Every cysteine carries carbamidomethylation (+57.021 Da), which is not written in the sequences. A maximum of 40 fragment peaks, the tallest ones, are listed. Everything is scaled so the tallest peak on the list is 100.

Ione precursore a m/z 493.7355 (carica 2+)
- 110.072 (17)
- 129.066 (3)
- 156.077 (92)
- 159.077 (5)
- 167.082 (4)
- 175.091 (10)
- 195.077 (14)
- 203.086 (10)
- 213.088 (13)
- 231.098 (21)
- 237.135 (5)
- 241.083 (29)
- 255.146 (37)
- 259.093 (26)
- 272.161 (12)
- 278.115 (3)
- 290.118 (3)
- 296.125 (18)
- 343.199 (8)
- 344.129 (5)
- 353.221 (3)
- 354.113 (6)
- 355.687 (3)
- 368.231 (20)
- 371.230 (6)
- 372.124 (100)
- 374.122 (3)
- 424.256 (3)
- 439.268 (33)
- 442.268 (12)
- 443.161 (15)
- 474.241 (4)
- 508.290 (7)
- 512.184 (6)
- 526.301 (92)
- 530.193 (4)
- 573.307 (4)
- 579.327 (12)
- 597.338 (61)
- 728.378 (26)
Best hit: EEMASALVH - 0.99
Mods: none
Monoisotopic mass: 985.4539 Da
Error: +2.6 ppm
Species: Homo sapiens
Neutral mass: 985.456 Da
Order not fixed by the main ion series: none
Ions assigned:
* 110.07 = immonium H
* 156.08 = y_1
* 159.08 = internal AS
* 175.09 = internal MA-CO
* 203.09 = internal MA
* 231.10 = a_2
* 237.14 = y_2-H2O
* 241.08 = b_2-H2O
* 255.15 = y_2
* 259.09 = b_2
* 272.16 = internal SAL
* 290.12 = internal MAS
* 343.20 = internal ASAL
* 355.69 = y_7-H2O++
* 368.23 = y_3
* 371.23 = internal SALV
* 372.12 = b_3-H2O
* 439.27 = y_4
* 443.16 = b_4-H2O
* 508.29 = y_5-H2O
* 526.30 = y_5
* 530.19 = b_5-H2O
* 579.33 = y_6-H2O
* 597.34 = y_6
* 728.38 = y_7

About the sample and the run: The biological material was derived from Homo sapiens. Ion dissociation was performed by HCD.